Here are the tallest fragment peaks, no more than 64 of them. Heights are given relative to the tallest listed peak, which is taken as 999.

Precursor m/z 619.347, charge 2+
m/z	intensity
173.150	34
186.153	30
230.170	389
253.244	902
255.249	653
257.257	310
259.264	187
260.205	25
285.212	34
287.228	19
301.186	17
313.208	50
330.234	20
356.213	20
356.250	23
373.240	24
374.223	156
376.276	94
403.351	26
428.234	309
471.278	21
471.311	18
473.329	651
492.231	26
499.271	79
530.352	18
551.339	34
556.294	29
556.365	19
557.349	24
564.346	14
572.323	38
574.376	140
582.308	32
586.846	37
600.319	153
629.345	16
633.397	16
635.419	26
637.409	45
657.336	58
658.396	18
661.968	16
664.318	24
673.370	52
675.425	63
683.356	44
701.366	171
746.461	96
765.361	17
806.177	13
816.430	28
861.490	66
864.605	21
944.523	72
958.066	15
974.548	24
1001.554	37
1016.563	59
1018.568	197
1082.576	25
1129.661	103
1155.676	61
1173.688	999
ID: [+229.1629]-M[+15.9949]DATTPK[+229.1629]
Certainty: 0.99
Chemical formula: C47[13C]8H94N10[15N]2O17S | Backbone bonds with an ion: 6 of 6 | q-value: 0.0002 | Order not fixed by the main ion series: none
Peak assignments: 376.276 -> y1+, 473.329 -> y2+, 574.376 -> y3+, 675.425 -> y4+, 746.461 -> y5+, 861.490 -> y6+, 492.231 -> b2+, 664.318 -> b4+, 765.361 -> b5+, 556.365 -> y3-H2O+, 557.349 -> y3-NH3+, 658.396 -> y4-NH3+, 428.234 -> b2-CH4SO+, 499.271 -> b3-CH4SO+, 600.319 -> b4-CH4SO+, 701.366 -> b5-CH4SO+, 230.170 -> cleaved tag

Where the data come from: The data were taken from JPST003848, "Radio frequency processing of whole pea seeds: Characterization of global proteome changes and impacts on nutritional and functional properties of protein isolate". In terms of species, the sample is from Lathyrus oleraceus subsp. oleraceus. Conditions of this sample: material: seed protein isolate. enzyme=trypsin. The instrument used was Q Exactive.